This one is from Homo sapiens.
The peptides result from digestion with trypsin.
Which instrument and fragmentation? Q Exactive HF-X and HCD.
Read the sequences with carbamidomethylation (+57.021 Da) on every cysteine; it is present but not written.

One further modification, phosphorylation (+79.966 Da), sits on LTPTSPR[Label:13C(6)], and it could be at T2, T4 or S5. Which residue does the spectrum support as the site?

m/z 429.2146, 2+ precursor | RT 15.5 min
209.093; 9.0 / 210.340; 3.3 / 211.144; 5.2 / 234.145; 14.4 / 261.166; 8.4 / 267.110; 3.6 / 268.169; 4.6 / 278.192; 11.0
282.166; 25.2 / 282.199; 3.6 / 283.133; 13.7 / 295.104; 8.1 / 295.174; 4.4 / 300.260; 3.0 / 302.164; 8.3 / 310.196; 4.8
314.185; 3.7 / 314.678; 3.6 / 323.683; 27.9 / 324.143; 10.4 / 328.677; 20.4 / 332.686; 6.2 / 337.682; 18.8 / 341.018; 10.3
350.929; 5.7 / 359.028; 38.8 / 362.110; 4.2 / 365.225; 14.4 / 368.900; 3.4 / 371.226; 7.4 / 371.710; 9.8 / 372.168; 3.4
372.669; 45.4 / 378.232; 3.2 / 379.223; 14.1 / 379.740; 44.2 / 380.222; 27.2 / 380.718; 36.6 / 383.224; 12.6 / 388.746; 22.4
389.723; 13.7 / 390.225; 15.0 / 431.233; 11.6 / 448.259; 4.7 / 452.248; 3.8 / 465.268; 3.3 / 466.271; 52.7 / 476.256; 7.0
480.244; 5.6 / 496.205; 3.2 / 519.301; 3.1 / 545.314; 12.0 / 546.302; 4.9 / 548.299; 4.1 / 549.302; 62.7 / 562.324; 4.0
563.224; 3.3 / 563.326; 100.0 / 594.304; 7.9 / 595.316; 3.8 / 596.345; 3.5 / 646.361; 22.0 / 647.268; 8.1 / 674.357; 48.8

y5 2+ at 282.166, y4 at 466.271 and y5 at 563.326 will fit T2 but will not fit T4. The signal assigned to y5 2+ at 282.166, y4 at 466.271 and y5 at 563.326 is compatible with T2 and not with S5. The peptide is LT[Phospho]PTSPR[Label:13C(6)]; the site is T2.

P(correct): 99%
Fragment matches: {"y2": 278.192, "y3": 365.225, "y4": 466.271, "y5": 563.326, "y5 2+": 282.166, "y6 2+": 372.669, "b2": 295.104, "y2-NH3": 261.166, "y4-H2O": 448.259, "y5-H2O": 545.314, "y5-NH3": 546.302, "y6-H3PO4": 646.361, "y6-H3PO4 2+": 323.683, "a2": 267.110, "precursor-H3PO4 2+": 380.222}